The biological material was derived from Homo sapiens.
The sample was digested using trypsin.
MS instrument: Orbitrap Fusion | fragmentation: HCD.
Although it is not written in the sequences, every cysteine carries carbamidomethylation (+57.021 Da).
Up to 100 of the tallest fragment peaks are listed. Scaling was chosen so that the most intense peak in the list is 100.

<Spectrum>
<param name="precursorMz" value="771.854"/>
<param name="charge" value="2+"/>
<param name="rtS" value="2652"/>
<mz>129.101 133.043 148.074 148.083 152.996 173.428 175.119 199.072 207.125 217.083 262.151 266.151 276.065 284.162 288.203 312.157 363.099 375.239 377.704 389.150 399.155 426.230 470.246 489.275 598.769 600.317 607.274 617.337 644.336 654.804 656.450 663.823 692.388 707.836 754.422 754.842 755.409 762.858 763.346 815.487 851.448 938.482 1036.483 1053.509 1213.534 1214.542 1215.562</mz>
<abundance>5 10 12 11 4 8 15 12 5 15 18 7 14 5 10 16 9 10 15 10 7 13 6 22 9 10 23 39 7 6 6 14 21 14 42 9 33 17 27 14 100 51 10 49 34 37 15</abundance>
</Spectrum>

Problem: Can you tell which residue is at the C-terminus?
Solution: That is arginine (R).

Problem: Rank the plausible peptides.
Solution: ESLCDSPHQNLSR [very high]

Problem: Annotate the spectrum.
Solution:
175.119 y1
262.151 y2
375.239 y3
489.275 y4
617.337 y5
377.704 y6^2
851.448 y7
426.230 y7^2
938.482 y8
1053.509 y9
1213.534 y10
607.274 y10^2
663.823 y11^2
217.083 b2
600.317 y5-NH3
1036.483 y9-NH3
598.769 y10-NH3^2
654.804 y11-H2O^2
199.072 b2-H2O
312.157 b3-H2O
762.858 prec-H2O^2
763.346 prec-NH3^2
276.065 internal CD
363.099 internal CDS
389.150 internal LCD
133.043 immonium C(cam)
1214.542 y10 isotope

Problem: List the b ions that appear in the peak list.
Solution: b2.

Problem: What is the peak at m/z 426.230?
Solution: The ion observed at m/z 426.230 is y7^2. It represents the last 7 residues (PHQNLSR), charge 2+.